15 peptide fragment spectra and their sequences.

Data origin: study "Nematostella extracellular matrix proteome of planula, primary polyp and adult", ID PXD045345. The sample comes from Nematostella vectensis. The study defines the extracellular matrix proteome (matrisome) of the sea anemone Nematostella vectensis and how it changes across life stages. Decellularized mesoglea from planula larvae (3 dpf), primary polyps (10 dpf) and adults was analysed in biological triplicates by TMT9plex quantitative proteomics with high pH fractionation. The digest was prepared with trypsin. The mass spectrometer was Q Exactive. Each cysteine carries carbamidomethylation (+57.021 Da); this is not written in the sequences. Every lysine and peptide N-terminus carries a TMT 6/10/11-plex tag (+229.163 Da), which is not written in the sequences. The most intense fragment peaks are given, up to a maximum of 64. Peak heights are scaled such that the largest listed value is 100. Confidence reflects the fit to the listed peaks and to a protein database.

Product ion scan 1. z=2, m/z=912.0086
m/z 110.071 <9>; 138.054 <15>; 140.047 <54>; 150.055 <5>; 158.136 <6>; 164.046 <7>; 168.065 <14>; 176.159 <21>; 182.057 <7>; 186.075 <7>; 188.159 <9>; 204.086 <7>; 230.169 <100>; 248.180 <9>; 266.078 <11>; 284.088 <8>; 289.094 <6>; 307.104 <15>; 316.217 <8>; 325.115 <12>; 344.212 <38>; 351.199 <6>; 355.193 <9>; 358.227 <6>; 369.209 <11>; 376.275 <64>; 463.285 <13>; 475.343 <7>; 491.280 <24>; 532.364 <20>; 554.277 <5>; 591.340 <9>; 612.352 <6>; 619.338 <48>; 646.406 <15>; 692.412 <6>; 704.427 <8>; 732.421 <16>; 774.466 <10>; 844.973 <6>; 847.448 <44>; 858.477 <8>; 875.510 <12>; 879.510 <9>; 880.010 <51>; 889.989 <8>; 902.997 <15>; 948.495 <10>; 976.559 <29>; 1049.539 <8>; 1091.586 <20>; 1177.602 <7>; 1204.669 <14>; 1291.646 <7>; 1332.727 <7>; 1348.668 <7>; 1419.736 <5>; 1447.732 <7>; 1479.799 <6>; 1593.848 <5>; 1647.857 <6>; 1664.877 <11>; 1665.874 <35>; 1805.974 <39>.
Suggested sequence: NFQIDTTQNGVK 99%
Precursor error: +2.0 ppm
Organism: Nematostella vectensis
Neutral mass: 1822.003 Da
Annotated peaks: tag ion 230.169, a1 316.217, b1 344.212, y1 376.275, a2 463.285, y2 475.343, b2 491.280, y3 532.364, a3 591.340, b3 619.338, y4 646.406, a4 704.427, b4 732.421, y5 774.466, b5 847.448, y6-NH3 858.477, y6 875.510, p-H2O(2+) 902.997, b6 948.495, y7 976.559, b7 1049.539, y8 1091.586, b8 1177.602, y9 1204.669, b9 1291.646, y10 1332.727, b10 1348.668, a11 1419.736, b11 1447.732, y11 1479.799

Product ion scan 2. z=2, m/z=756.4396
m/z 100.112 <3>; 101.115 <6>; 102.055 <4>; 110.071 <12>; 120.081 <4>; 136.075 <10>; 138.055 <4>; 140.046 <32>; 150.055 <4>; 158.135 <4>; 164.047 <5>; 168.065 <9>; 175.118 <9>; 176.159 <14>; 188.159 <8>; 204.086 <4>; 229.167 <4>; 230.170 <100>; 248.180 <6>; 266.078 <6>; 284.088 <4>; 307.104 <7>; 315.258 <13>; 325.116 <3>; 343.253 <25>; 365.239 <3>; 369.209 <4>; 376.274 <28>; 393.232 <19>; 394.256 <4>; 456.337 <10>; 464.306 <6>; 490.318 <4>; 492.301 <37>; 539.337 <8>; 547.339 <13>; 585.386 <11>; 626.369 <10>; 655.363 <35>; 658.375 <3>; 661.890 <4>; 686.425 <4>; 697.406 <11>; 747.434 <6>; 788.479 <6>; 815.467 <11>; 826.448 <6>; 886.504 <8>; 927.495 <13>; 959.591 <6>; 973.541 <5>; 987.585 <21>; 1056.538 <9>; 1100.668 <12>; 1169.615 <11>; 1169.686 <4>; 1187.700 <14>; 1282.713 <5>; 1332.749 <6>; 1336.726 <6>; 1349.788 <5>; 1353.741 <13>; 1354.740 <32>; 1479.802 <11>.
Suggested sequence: LLETEASYK 99%
Precursor error: -0.1 ppm
Organism: Nematostella vectensis
Neutral mass: 1510.865 Da
Annotated peaks: immonium E 102.055, immonium Y 136.075, tag ion 230.170, a1 315.258, b1 343.253, y1 376.274, b2 456.337, y2 539.337, y3 626.369, b4 686.425, y4 697.406, p-H2O(2+) 747.434, b5 815.467, y5 826.448, b6 886.504, y6 927.495, b7 973.541, y7 1056.538, y8 1169.615

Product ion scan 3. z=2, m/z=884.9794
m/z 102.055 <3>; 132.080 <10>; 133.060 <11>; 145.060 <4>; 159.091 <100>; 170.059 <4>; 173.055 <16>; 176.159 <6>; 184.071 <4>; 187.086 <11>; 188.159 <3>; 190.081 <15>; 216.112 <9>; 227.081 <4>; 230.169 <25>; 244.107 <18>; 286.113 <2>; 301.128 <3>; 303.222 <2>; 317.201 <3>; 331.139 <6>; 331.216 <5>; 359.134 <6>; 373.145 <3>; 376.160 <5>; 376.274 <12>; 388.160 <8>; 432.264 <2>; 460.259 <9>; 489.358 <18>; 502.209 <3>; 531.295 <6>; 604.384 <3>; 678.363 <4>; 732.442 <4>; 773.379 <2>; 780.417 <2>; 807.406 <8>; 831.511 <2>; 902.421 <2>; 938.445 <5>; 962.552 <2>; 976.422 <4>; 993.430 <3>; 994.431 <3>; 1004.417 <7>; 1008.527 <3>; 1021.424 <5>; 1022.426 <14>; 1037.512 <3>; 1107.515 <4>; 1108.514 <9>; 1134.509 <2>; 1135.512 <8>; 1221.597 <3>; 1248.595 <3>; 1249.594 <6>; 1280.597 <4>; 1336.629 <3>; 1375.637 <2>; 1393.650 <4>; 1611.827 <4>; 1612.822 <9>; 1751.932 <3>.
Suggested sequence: TEAFEMVQDIK 99%
Precursor error: -2.3 ppm
Organism: Nematostella vectensis
Neutral mass: 1767.944 Da
Annotated peaks: immonium E 102.055, tag ion 230.169, a1 303.222, b1 331.216, y1 376.274, a2 432.264, b2 460.259, y2 489.358, b3 531.295, y3 604.384, b4 678.363, y4 732.442, b5 807.406, y5 831.511, b6 938.445, y6 962.552, b7 1037.512, b9 1280.597

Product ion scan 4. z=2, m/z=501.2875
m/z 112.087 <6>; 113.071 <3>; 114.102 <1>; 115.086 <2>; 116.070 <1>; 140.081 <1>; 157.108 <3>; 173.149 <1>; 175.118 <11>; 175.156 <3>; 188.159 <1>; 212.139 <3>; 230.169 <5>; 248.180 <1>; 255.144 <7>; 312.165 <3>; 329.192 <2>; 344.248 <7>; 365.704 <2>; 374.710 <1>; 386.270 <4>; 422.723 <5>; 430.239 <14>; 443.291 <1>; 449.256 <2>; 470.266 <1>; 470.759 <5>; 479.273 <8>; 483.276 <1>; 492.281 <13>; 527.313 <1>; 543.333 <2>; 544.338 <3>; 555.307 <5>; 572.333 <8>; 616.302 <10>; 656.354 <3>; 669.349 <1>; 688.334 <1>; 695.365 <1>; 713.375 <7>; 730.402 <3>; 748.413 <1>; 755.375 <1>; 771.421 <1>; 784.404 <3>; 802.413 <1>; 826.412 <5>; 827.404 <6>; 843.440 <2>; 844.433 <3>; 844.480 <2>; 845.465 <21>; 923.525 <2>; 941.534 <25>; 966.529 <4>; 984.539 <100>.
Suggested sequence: RGETGPR 99%
Precursor error: -1.2 ppm
Organism: Nematostella vectensis
Neutral mass: 1000.560 Da
Annotated peaks: immonium R-NH3 112.087, y1-H2O 157.108, y1 175.118, tag ion 230.169, y2-NH3 255.144, y3-NH3 312.165, y3 329.192, b5(2+) 365.704, b1 386.270, y4 430.239, b2 443.291, p-H2O(2+) 492.281, a3 544.338, b3-NH3 555.307, b3 572.333, y6 616.302, b4-NH3 656.354, b5-NH3 713.375, b5 730.402

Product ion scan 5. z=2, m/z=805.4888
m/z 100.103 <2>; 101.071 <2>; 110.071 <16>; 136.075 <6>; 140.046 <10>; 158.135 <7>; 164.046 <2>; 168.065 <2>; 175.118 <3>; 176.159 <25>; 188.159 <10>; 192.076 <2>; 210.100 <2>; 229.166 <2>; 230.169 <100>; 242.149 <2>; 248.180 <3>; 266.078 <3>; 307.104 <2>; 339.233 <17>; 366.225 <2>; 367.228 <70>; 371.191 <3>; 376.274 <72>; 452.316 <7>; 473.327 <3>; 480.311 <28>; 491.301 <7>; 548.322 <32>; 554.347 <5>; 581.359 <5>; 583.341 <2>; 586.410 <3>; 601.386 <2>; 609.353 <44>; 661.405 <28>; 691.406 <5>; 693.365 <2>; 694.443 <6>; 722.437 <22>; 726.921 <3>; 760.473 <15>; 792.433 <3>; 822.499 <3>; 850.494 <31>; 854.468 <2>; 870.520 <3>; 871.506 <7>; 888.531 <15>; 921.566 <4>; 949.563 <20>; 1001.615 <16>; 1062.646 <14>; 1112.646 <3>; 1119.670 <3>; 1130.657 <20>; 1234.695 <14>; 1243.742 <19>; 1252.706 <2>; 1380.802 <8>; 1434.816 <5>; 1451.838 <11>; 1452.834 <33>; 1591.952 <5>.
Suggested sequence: HIEIQVIGDK 99%
Precursor error: +1.6 ppm
Organism: Nematostella vectensis
Neutral mass: 1608.963 Da
Annotated peaks: immonium Q 101.071, immonium H 110.071, tag ion 230.169, int. IQ 242.149, a1 339.233, b1 367.228, int. EIQ 371.191, y1 376.274, a2 452.316, b2 480.311, y2 491.301, y3 548.322, a3 581.359, b3 609.353, y4 661.405, a4 694.443, b4 722.437, y5 760.473, a5 822.499, b5 850.494, y6-H2O 870.520, y6-NH3 871.506, y6 888.531, a6 921.566, b6 949.563, y7 1001.615, b7 1062.646, y8-H2O 1112.646, b8 1119.670, y8 1130.657, b9 1234.695, y9 1243.742

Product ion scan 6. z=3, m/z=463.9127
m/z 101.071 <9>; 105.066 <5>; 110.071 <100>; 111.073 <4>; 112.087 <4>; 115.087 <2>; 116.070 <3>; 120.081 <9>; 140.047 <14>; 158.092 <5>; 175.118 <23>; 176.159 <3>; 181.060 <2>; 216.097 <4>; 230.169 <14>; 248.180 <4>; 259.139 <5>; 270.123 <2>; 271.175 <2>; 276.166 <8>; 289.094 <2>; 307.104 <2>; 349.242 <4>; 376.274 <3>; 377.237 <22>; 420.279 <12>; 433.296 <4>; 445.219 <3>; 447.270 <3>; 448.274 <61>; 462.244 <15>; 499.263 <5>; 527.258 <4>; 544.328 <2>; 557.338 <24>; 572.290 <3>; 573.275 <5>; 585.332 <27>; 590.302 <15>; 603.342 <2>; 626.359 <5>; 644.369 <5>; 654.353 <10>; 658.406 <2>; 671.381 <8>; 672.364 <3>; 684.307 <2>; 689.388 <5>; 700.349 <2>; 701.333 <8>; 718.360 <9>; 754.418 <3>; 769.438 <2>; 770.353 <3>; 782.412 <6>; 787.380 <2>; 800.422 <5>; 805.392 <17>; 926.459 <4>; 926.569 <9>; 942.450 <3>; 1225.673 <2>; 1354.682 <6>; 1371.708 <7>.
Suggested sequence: FAHSQQWTR 99%
Precursor error: +0.8 ppm
Organism: Nematostella vectensis
Neutral mass: 1388.716 Da
Annotated peaks: immonium Q 101.071, immonium H 110.071, immonium H isotope 111.073, immonium R-NH3 112.087, immonium F 120.081, y1-NH3 158.092, y1 175.118, int. SQ 216.097, tag ion 230.169, y2-NH3 259.139, y2 276.166, a1 349.242, b1 377.237, a2 420.279, y3-NH3 445.219, b2 448.274, y3 462.244, a3 557.338, y4-H2O 572.290, y4-NH3 573.275, b3 585.332, y4 590.302, a4 644.369, b4-H2O 654.353, b4 672.364, y5-H2O 700.349, y5-NH3 701.333, y5 718.360, b5-H2O 782.412, y6-H2O 787.380, b5 800.422, y6 805.392, y7 942.450

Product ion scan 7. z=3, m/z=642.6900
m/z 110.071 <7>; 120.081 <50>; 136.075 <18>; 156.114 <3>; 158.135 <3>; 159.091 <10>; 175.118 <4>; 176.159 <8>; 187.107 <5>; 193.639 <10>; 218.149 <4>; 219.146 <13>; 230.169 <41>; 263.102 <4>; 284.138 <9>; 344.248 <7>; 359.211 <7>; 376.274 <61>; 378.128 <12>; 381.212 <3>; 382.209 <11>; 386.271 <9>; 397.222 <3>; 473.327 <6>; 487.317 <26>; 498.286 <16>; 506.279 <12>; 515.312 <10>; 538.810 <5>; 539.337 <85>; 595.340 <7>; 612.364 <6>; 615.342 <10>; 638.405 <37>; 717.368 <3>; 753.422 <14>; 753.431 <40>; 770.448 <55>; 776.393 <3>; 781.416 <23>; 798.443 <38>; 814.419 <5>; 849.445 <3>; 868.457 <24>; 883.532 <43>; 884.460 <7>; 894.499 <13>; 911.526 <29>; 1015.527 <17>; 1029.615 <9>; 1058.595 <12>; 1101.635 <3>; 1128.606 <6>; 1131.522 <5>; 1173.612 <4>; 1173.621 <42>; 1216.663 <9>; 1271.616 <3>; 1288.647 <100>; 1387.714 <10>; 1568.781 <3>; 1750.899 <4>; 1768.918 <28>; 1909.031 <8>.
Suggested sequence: REPWLFDDVYK 99%
Precursor error: +1.5 ppm
Organism: Nematostella vectensis
Neutral mass: 1925.048 Da
Annotated peaks: immonium F 120.081, immonium Y 136.075, immonium W 159.091, b1(2+) 193.639, tag ion 230.169, int. FD 263.102, int. PW 284.138, y1 376.274, int. FDD 378.128, b1 386.271, int. PWL 397.222, a2 487.317, b2-NH3 498.286, b2 515.312, y2 539.337, b3-NH3 595.340, b3 612.364, y3 638.405, y4 753.431, a4 770.448, b4-NH3 781.416, b4 798.443, y5 868.457, a5 883.532, b5-NH3 894.499, b5 911.526, y6 1015.527, b6 1058.595, y7 1128.606, b7 1173.621, b8-NH3 1271.616, b8 1288.647, b9 1387.714

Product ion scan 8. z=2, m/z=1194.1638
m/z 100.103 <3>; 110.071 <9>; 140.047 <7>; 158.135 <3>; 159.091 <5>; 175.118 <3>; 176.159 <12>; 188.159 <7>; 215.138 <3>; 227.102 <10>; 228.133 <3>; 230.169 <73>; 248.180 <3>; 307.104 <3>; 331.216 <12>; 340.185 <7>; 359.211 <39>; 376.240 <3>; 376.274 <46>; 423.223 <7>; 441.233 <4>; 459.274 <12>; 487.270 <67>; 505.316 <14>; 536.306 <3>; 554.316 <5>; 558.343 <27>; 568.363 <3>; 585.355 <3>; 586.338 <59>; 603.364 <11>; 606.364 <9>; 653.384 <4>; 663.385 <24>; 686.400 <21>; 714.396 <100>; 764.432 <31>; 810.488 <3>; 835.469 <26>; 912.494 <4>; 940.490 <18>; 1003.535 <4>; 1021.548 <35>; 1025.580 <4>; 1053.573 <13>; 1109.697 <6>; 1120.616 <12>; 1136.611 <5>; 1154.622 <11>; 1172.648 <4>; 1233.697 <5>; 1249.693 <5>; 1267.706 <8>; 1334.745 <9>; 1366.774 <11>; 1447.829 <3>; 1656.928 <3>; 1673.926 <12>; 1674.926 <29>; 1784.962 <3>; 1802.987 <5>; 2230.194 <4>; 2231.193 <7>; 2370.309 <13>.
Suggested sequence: EQVQPEITLVWATGTEK 99%
Precursor error: -0.8 ppm
Organism: Nematostella vectensis
Neutral mass: 2386.313 Da
Annotated peaks: immonium W 159.091, int. IT 215.138, int. PE 227.102, int. QV 228.133, tag ion 230.169, a1 331.216, int. PEI 340.185, b1 359.211, y1 376.274, int. PEIT 441.233, a2 459.274, b2 487.270, y2 505.316, int. PEITL 554.316, a3 558.343, b3 586.338, y3 606.364, int. PEITLV 653.384, y4 663.385, a4 686.400, b4 714.396, y5 764.432, y6 835.469, a6 912.494, b6 940.490, y7-H2O 1003.535, y7 1021.548, a7 1025.580, b7 1053.573, y8 1120.616, b8-H2O 1136.611, b8 1154.622, y9 1233.697, b9-H2O 1249.693, b9 1267.706, y10 1334.745, b10 1366.774, y11 1447.829, y13 1673.926, y14-NH3 1784.962

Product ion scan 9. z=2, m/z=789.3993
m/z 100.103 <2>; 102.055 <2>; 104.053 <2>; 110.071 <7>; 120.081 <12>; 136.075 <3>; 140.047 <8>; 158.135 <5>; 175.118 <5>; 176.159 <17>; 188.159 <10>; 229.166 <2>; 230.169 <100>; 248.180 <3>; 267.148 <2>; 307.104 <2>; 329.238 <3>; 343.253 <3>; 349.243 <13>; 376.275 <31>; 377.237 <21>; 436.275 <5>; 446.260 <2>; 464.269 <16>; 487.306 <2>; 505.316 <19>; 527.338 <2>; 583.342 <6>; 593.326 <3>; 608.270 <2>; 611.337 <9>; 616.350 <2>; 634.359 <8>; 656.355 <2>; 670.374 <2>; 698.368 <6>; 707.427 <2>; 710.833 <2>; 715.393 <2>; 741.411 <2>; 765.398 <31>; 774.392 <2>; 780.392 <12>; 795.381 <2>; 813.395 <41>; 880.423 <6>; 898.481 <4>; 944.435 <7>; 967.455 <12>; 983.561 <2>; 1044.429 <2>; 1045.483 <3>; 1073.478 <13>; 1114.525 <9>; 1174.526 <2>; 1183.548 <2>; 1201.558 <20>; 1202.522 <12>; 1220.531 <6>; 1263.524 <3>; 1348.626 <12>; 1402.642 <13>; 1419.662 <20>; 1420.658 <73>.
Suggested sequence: FSFSDMEEK 99%
Precursor error: -0.5 ppm
Organism: Nematostella vectensis
Neutral mass: 1576.784 Da
Annotated peaks: immonium E 102.055, immonium M 104.053, immonium F 120.081, tag ion 230.169, a1 349.243, y1 376.275, b1 377.237, a2 436.275, b2-H2O 446.260, b2 464.269, y2-H2O 487.306, y2 505.316, a3 583.342, b3-H2O 593.326, b3 611.337, y3-H2O 616.350, y3 634.359, a4 670.374, b4 698.368, y4 765.398, p-H2O(2+) 780.392, b5-H2O 795.381, b5 813.395, y5 880.423, b6 944.435, y6 967.455, a7 1045.483, b7 1073.478, y7 1114.525, a8 1174.526, y8-H2O 1183.548, y8 1201.558, b8 1202.522

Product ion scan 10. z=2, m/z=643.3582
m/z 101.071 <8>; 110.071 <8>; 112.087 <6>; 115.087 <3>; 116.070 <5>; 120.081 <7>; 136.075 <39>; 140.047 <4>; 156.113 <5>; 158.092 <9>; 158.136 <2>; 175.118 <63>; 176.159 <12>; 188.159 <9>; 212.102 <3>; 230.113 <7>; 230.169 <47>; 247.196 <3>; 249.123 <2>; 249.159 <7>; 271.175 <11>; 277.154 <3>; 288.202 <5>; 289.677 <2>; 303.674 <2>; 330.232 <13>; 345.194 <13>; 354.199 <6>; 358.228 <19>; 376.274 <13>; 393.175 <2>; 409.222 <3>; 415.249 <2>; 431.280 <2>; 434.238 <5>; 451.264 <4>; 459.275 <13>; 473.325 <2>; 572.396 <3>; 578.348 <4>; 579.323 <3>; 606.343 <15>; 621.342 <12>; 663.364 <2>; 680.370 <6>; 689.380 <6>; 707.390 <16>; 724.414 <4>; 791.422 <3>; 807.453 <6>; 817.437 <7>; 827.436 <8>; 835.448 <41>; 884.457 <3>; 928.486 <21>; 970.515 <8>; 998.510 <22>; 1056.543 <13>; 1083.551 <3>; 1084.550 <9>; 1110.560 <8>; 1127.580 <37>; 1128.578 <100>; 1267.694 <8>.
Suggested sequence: QTFTQYIR 99%
Precursor error: -0.8 ppm
Organism: Nematostella vectensis
Neutral mass: 1284.702 Da
Annotated peaks: immonium Q 101.071, immonium R-NH3 112.087, immonium F 120.081, immonium Y 136.075, y1-NH3 158.092, y1 175.118, int. TQ-H2O 212.102, int. TQ 230.113, tag ion 230.169, int. TF 249.123, int. YI-CO 249.159, y2-NH3 271.175, int. YI 277.154, y2 288.202, a1 330.232, b1 358.228, int. TQY 393.175, a2 431.280, y3-NH3 434.238, y3 451.264, b2 459.275, a3 578.348, y4 579.323, b3 606.343, y5 680.370, b4-H2O 689.380, b4 707.390, a5 807.453, b5-H2O 817.437, y6 827.436, b5 835.448, y7 928.486, a6 970.515, b6 998.510

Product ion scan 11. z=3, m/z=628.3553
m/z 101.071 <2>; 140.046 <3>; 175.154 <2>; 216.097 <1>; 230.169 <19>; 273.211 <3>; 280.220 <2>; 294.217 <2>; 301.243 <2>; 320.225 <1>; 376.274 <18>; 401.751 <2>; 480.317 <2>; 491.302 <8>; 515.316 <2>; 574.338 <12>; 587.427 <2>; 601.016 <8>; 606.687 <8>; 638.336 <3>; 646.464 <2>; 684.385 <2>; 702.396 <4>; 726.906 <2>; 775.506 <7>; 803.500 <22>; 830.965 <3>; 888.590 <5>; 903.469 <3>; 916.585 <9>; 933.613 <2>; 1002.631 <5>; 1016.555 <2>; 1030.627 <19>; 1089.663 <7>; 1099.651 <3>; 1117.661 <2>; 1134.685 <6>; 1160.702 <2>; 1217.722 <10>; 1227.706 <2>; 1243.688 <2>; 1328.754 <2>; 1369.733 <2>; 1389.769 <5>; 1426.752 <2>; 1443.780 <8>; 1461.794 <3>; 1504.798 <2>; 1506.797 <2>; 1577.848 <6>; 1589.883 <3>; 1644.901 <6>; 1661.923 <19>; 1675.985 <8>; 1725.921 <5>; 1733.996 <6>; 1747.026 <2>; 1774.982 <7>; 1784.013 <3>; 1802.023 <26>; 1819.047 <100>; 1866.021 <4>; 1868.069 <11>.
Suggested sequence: KSELNSQM(ox)DK 99%
Precursor error: +0.1 ppm
Neutral mass: 1882.044 Da
Annotated peaks: immonium Q 101.071, tag ion 230.169, b1(2+) 294.217, y1 376.274, y2 491.302, y3-CH4SO 574.338, b1 587.427, y3 638.336, a2 646.464, y4-CH4SO 702.396, a3 775.506, b3 803.500, a4 888.590, y6-CH4SO 903.469, b4 916.585, a5 1002.631, y7-CH4SO 1016.555, b5 1030.627, a6 1089.663, b6-H2O 1099.651, b6 1117.661, b7-H2O 1227.706, b8-CH4SO 1328.754, b9-CH4SO 1443.780

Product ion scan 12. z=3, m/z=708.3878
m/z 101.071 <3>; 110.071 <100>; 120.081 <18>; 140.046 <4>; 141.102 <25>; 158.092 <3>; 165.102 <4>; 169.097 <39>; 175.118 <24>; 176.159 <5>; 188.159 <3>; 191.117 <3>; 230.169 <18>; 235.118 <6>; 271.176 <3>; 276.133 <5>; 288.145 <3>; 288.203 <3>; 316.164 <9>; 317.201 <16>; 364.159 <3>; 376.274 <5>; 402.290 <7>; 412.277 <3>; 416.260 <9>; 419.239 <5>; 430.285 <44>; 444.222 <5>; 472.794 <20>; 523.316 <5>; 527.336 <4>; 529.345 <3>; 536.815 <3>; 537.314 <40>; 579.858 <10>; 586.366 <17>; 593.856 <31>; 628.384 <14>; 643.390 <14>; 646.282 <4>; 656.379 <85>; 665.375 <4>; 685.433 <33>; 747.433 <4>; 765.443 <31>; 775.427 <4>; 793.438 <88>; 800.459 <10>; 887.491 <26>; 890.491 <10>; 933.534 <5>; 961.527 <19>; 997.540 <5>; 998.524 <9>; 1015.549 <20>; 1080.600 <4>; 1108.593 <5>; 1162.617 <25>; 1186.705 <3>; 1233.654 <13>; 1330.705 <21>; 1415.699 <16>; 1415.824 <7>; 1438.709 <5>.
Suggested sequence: SLPEHPAFQSDVGIGALR 99%
Precursor error: +2.0 ppm
Organism: Nematostella vectensis
Neutral mass: 2122.142 Da
Annotated peaks: immonium Q 101.071, immonium H 110.071, immonium F 120.081, int. PA-CO 141.102, y1-NH3 158.092, int. PA 169.097, y1 175.118, tag ion 230.169, int. HP 235.118, y2-NH3 271.176, int. FQ 276.133, y2 288.203, int. PAF 316.164, b1 317.201, int. PEH 364.159, a2 402.290, b2-H2O 412.277, y4 416.260, b2 430.285, int. PAFQ 444.222, b3 527.336, y5 529.345, y6 586.366, a4 628.384, int. PAFQSD 646.282, b4 656.379, y7 685.433, a5 765.443, b5-H2O 775.427, b5 793.438, y8 800.459, y9 887.491, b6 890.491, a7 933.534, b7 961.527, y10-H2O 997.540, y10-NH3 998.524, y10 1015.549, a8 1080.600, b8 1108.593, y11 1162.617, y12 1233.654, y13 1330.705, b11 1438.709

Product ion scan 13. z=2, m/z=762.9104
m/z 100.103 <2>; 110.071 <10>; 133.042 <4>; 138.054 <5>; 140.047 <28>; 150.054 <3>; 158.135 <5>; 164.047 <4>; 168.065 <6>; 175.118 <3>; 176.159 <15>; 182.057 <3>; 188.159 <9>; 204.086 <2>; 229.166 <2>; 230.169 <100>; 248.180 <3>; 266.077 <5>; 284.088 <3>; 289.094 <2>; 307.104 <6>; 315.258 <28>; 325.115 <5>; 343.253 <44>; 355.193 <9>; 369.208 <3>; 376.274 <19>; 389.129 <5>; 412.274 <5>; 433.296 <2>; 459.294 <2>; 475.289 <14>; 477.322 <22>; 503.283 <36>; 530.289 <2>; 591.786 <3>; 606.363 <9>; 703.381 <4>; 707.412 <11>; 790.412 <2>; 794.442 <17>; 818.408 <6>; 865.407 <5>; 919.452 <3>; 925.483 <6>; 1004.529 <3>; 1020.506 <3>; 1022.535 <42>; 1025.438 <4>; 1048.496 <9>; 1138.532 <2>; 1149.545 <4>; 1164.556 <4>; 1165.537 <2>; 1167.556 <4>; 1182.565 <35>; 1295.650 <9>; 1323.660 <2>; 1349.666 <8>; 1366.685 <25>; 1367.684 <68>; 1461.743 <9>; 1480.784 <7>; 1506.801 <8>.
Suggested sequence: ICPMSTETK 99%
Precursor error: -2.0 ppm
Organism: Nematostella vectensis
Neutral mass: 1523.806 Da
Annotated peaks: immonium C(cam) 133.042, tag ion 230.169, a1 315.258, b1 343.253, y1 376.274, int. CPM 389.129, a2 475.289, y2 477.322, b2 503.283, y8(2+) 591.786, y3 606.363, y4 707.412, a5 790.412, y5 794.442, b5 818.408, b6 919.452, y6 925.483, y7-H2O 1004.529, a7 1020.506, y7 1022.535, b7 1048.496, b8 1149.545, y8-H2O 1164.556, y8-NH3 1165.537, y8 1182.565

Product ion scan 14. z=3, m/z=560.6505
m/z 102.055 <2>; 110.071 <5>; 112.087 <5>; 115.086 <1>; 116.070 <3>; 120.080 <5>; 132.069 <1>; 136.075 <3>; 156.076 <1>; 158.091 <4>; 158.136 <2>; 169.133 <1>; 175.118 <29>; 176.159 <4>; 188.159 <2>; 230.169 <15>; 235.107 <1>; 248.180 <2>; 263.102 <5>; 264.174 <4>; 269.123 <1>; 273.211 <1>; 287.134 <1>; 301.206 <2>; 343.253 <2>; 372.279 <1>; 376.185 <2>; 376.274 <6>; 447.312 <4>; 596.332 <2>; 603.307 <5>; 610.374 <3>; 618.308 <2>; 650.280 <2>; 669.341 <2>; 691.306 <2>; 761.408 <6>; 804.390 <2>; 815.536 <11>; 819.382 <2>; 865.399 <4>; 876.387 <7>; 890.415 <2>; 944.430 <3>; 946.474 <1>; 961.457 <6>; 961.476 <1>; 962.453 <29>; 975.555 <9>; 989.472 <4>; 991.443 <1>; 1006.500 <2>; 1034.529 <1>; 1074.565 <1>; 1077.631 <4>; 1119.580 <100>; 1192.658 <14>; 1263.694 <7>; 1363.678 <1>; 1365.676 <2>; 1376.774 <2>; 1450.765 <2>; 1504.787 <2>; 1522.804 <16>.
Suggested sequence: LKDFDDALER 99%
Precursor error: +0.1 ppm
Organism: Nematostella vectensis
Neutral mass: 1678.930 Da
Annotated peaks: immonium E 102.055, immonium R-NH3 112.087, immonium F 120.080, y1-NH3 158.091, y1 175.118, tag ion 230.169, y2-NH3 287.134, b1 343.253, y5 603.307, y9(2+) 669.341, b3 815.536, y7 865.399, b5 1077.631, b6 1192.658, b7 1263.694, b8 1376.774

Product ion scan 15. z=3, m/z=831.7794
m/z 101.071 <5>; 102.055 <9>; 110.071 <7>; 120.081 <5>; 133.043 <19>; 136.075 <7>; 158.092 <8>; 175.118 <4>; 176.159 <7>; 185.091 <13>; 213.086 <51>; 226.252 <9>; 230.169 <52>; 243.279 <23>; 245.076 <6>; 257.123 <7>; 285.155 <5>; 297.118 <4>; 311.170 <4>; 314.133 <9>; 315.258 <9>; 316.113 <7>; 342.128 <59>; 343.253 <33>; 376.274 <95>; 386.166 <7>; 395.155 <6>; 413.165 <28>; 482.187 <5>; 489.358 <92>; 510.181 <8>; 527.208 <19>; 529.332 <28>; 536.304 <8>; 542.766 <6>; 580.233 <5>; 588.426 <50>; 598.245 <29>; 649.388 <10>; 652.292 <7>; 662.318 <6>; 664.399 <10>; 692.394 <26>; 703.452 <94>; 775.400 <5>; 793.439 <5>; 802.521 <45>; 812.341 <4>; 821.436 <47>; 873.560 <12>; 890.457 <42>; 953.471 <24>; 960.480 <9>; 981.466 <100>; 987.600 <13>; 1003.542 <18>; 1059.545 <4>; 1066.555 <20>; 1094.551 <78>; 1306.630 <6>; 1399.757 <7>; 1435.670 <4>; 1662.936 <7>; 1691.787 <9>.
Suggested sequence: IWYECIPDEANAVDVLK 90%
Precursor error: +5.5 ppm
Organism: Nematostella vectensis
Neutral mass: 2492.316 Da
Annotated peaks: immonium E 102.055, immonium C(cam) 133.043, immonium Y 136.075, int. PD-CO 185.091, int. PD 213.086, tag ion 230.169, int. DE 245.076, int. ANA 257.123, int. NAV 285.155, a1 315.258, int. DEA 316.113, int. PDE 342.128, b1 343.253, y1 376.274, int. EANA 386.166, int. PDEA 413.165, y2 489.358, int. PDEAN 527.208, b2 529.332, y3 588.426, int. PDEANA 598.245, a3 664.399, b3 692.394, y4 703.452, a4 793.439, y5 802.521, b4 821.436, y6 873.560, a5 953.471, b5 981.466, y7 987.600, a6 1066.555, b6 1094.551, b8 1306.630, y11 1399.757, b9 1435.670, b12 1691.787